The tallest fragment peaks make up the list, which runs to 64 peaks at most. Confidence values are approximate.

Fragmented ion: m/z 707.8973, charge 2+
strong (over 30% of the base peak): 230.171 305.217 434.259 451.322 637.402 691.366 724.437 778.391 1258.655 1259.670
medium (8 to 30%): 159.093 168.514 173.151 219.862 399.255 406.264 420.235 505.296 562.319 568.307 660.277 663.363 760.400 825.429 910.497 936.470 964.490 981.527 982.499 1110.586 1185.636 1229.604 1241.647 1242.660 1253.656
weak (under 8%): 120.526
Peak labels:
* 159.093 = imm W
* 305.217 = cleaved tag
* 406.264 = a1
* 434.259 = b1
* 451.322 = y1
* 505.296 = b2
* 562.319 = b3
* 637.402 = y2
* 663.363 = a4
* 691.366 = b4
* 724.437 = y3
* 778.391 = b5
* 910.497 = y5
* 981.527 = y6
Candidates, best first:
1) (+304.21)-EAGESWK(+304.21)	0.99
PTMs: a TMTpro tag on the N-terminus and a TMTpro tag on K7
Formula: C51[13C]14H101N11[15N]4O19
Mass error: +3.6 ppm
Explained intensity: 52%
Bond coverage: 6 of 6
Taxon: Mus musculus
Observed mass: 1413.780 Da
Order not fixed by the main ion series: none

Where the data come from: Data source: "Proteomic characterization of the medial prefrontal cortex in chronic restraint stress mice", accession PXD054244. Derived from Mus musculus. Sample details: material: medial prefrontal cortex. The sample was digested using trypsin. For these measurements the instrument was Orbitrap Fusion Lumos.